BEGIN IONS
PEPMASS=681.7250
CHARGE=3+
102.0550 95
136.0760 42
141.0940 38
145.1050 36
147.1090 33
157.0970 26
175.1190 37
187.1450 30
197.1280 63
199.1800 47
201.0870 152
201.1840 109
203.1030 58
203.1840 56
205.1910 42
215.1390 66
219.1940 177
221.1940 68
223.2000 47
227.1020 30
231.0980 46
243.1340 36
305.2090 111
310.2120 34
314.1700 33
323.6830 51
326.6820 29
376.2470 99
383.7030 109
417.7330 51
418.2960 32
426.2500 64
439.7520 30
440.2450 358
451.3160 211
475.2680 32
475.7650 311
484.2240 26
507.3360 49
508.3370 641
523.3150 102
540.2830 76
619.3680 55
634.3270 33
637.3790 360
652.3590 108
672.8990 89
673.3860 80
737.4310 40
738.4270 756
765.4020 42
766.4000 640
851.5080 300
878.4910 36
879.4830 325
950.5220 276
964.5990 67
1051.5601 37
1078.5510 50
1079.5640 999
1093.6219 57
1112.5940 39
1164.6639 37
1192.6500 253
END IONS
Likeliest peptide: (itraq8)-AFENIAEIITEGK(itraq8) (0.99)
Calculated mass: 2042.1509 Da | Mass error: +1.1 ppm | Explained intensity: 70% | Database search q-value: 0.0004 | Source protein: Uncharacterized protein (PTTT1_LOCUS22886, A0A8J9SVZ9) | Position in protein: 120-132 | Taxon: Phaeodactylum tricornutum | Measured neutral mass: 2042.153 Da | Residues whose order the peaks leave open: none
Ion assignments: 102.06: E immonium, 187.15: internal IT-CO, 197.13: internal IT-H2O, 201.09: internal AE, 203.10: internal TE-CO, 215.14: internal IT, 231.10: internal TE, 243.13: internal EI, 305.21: intact tag, 314.17: internal IAE, 376.25: b1, 451.32: y1, 508.34: y2, 523.32: b2, 619.37: y3-H2O, 637.38: y3, 652.36: b3, 738.43: y4, 766.40: b4, 851.51: y5, 879.48: b5, 950.52: b6, 964.60: y6, 1079.56: b7, 1164.66: y8, 1192.65: b8

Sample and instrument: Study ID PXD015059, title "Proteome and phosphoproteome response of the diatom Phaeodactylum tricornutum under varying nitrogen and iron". Source species: Phaeodactylum tricornutum. The sample: material: cells. Protein cleavage by trypsin. MS used: LTQ Orbitrap Velos.